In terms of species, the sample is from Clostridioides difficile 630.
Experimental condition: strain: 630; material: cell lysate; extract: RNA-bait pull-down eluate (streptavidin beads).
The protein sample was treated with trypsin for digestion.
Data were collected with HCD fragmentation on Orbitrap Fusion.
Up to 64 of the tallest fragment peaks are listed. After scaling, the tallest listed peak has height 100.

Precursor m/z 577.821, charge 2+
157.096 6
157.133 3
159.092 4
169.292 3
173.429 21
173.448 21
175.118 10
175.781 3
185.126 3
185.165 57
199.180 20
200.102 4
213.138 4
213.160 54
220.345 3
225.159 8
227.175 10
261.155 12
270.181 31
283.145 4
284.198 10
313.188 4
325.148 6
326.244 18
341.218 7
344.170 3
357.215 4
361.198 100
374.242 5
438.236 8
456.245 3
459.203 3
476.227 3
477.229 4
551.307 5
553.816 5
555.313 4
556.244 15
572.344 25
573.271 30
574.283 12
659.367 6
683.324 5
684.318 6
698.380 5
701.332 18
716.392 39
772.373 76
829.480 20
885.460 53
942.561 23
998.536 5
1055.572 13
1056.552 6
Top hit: VGIIAQPDWR, 99%
Formula: C53H83N15O14
Monoisotopic mass: 1153.6244 Da
Matched intensity: 52%
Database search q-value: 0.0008
Protein: Iron-sulfur protein (CD630_09980, Q18AK0)
Taxon: Clostridioides difficile
Precursor neutral mass: 1153.627 Da
Annotation: y(1) (175.118), y(2) (361.198), y(3) (476.227), y(4) (573.271), y(5) (701.332), y(6) (772.373), y(7) (885.460), y(8) (998.536), y(9) (1055.572), b(2) (157.096), b(3) (270.181), y(2)-NH3 (344.170), y(3)-NH3 (459.203), y(4)-NH3 (556.244), y(5)-H2O (683.324), y(5)-NH3 (684.318), internal-II-CO (199.180), internal-AQ (200.102), internal-II (227.175), internal-GII (284.198), internal-IAQ (313.188), W immonium (159.092)
Probable co-eluting peptide: VILLGSPTINK, 2+, precursor 577.86. Ions: b(2) (213.160), y(2) (261.155), b(3) (326.244), y(3) (374.242), y(5) (572.344), y(6) (659.367), y(7) (716.392), y(8) (829.480), y(9) (942.561)